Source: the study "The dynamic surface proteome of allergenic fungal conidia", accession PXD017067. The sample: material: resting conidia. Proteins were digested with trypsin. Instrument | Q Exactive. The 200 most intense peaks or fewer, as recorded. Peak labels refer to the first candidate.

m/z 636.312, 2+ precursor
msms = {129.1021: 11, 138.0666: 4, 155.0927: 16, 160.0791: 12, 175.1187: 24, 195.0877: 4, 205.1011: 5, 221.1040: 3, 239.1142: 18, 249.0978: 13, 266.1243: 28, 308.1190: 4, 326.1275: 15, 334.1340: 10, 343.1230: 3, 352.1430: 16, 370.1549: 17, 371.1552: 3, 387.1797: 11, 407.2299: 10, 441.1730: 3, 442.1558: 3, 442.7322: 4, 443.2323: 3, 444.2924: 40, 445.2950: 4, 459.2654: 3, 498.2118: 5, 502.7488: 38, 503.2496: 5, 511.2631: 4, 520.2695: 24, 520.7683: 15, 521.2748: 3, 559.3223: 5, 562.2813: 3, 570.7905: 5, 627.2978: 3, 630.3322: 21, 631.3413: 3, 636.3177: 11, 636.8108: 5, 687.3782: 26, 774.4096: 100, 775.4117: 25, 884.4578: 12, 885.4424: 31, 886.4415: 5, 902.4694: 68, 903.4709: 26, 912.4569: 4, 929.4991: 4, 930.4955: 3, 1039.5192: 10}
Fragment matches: 175.12 is y1 | 444.29 is y4 | 559.32 is y5 | 687.38 is y7 | 774.41 is y8 | 902.47 is y9 | 1039.52 is y10 | 520.27 is y10++ | 570.79 is y11++ | 370.15 is b3 | 498.21 is b4 | 884.46 is y9-H2O | 885.44 is y9-NH3 | 442.73 is y9-H2O++ | 511.26 is y10-H2O++ | 562.28 is y11-NH3++ | 352.14 is b3-H2O | 205.10 is a2 | 221.10 is internal TH-H2O | 239.11 is internal TH | 266.12 is internal HQ | 371.16 is b3 iso1 | 443.23 is y9-H2O++ iso1 | 445.30 is y4 iso1 | 520.77 is y10++ iso1 | 521.27 is y10++ iso2 | 775.41 is y8 iso1 | 886.44 is y9-NH3 iso1 | 903.47 is y9 iso1
Potential peptides:
#1 MTHQSGADVAVR, 0.99
Formula: C51H86N18O18S; Matched intensity: 71%; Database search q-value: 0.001; Source protein: Glutaminase GtaA (AFUA_3G07030, Q4WWT9)